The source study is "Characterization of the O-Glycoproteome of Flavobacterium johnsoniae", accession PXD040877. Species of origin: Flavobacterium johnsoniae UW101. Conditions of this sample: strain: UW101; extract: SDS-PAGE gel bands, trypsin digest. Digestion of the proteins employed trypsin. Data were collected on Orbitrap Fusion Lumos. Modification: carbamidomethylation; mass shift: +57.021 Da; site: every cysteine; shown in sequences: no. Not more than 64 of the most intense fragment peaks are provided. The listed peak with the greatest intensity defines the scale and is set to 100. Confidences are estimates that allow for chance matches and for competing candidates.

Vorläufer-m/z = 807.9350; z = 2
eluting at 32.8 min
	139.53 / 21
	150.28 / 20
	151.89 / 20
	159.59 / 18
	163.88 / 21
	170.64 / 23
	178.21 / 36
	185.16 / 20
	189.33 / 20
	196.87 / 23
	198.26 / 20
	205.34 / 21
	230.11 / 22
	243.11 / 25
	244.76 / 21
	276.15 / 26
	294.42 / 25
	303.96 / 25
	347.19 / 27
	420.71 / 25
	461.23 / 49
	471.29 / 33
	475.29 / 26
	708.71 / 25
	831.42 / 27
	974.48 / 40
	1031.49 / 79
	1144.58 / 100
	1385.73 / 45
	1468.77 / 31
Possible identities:
1. KTAGILGDDLAVNAEK - 99%
Monoisotopic mass: 1613.8625 Da; Explained intensity: 49%; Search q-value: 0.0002; From protein: DUF808 domain-containing protein (Fjoh_3419, A5FEC8); Taxon: Flavobacterium johnsoniae; Precursor neutral mass: 1613.855 Da; Residues the ladder does not order: K1-T2, A3-I5, D8-V12
What each peak is:
	139.53 / 21 "?"
	150.28 / 20 "?"
	151.89 / 20 "?"
	159.59 / 18 "?"
	163.88 / 21 "?"
	170.64 / 23 "?"
	178.21 / 36 "?"
	185.16 / 20 "?"
	189.33 / 20 "?"
	196.87 / 23 "?"
	198.26 / 20 "?"
	205.34 / 21 "?"
	230.11 / 22 "int(TAG)"
	243.11 / 25 "?"
	244.76 / 21 "?"
	276.15 / 26 "y(2)"
	294.42 / 25 "?"
	303.96 / 25 "?"
	347.19 / 27 "y(3)"
	420.71 / 25 "?"
	461.23 / 49 "y(4)"
	471.29 / 33 "b(5)"
	475.29 / 26 "?"
	708.71 / 25 "?"
	831.42 / 27 "?"
	974.48 / 40 "y(9)"
	1031.49 / 79 "y(10)"
	1144.58 / 100 "y(11)"
	1385.73 / 45 "y(14)"
	1468.77 / 31 "b(15)"